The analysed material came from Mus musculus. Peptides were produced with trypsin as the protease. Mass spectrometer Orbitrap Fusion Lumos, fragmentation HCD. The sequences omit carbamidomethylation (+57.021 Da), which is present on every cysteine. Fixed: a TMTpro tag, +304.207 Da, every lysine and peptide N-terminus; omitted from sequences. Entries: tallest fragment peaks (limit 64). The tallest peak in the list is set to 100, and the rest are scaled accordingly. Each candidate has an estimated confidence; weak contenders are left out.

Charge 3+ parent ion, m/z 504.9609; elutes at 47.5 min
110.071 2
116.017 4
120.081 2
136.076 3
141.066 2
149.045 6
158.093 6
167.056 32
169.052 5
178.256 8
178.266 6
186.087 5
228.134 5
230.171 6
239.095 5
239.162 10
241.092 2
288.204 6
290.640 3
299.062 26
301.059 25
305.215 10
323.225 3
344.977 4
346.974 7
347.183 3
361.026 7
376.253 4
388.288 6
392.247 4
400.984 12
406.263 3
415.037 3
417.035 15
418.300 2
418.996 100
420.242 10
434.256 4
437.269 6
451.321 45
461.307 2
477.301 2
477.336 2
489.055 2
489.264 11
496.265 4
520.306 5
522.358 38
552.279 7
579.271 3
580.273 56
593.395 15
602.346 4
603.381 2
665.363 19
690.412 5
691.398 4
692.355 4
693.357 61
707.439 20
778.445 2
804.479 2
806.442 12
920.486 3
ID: DCLINAAK (prob. 99%)
Chemical formula: C53[13C]14H115N13[15N]4O19S
Precursor mass error: -1.2 ppm
Intensity explained: 46%
Cleavages seen: 7 of 7
Source protein: T-complex protein 1 subunit alpha (Tcp1, P11983)
Location: 146-153
Precursor neutral mass: 1511.861 Da
Residues the ladder does not order: none
Interpreted peaks:
- 158.093: int. NA-CO
- 186.087: int. NA
- 228.134: int. IN
- 305.215: cleaved tag
- 392.247: a1+
- 420.242: b1+
- 451.321: y1+
- 522.358: y2+
- 552.279: a2+
- 580.273: b2+
- 593.395: y3+
- 665.363: a3+
- 690.412: y4-NH3+
- 693.357: b3+
- 707.439: y4+
- 778.445: a4+
- 806.442: b4+
- 920.486: b5+